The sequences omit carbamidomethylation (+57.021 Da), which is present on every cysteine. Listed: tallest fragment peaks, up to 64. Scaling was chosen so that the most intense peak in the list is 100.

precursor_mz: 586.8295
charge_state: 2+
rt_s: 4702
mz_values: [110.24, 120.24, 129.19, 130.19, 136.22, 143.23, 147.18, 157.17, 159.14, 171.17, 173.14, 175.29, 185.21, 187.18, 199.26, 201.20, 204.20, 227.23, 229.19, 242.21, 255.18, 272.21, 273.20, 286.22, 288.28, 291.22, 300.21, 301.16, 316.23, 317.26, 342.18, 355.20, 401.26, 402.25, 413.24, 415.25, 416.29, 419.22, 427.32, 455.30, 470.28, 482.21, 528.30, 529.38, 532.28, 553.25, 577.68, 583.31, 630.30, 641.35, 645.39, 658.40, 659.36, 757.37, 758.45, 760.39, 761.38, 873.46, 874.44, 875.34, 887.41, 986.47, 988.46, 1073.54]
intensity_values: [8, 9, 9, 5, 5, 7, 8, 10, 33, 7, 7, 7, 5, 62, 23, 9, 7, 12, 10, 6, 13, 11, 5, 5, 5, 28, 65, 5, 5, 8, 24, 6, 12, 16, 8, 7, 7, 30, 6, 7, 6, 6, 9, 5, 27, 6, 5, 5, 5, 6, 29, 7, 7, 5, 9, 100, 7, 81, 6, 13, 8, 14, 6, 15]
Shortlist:
1. DALLDLIQSGK: 99%
Modified residues: none; Molecular formula: C51H89N13O18; Matched intensity: 63%; Backbone bonds with an ion: 9 of 10; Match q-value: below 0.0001; Measured neutral mass: 1171.644 Da; Order not shown by the fragments: D1-A2
Matched peaks: 129.19 (y1-H2O); 147.18 (y1); 159.14 (a2); 187.18 (b2); 204.20 (y2); 272.21 (a3); 291.22 (y3); 300.21 (b3); 401.26 (y4-H2O); 402.25 (y4-NH3); 413.24 (b4); 419.22 (y4); 528.30 (b5); 532.28 (y5); 641.35 (b6); 645.39 (y6); 760.39 (y7); 761.38 (y7 M+1); 873.46 (y8); 874.44 (y8 M+1); 986.47 (y9)

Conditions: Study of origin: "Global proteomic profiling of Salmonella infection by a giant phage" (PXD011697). The sample is from Salmonella phage SPN3US. Protease used: trypsin. Analysis was carried out on Orbitrap Fusion Lumos. Low-resolution MS/MS; allow 0.5 m/z on fragment masses.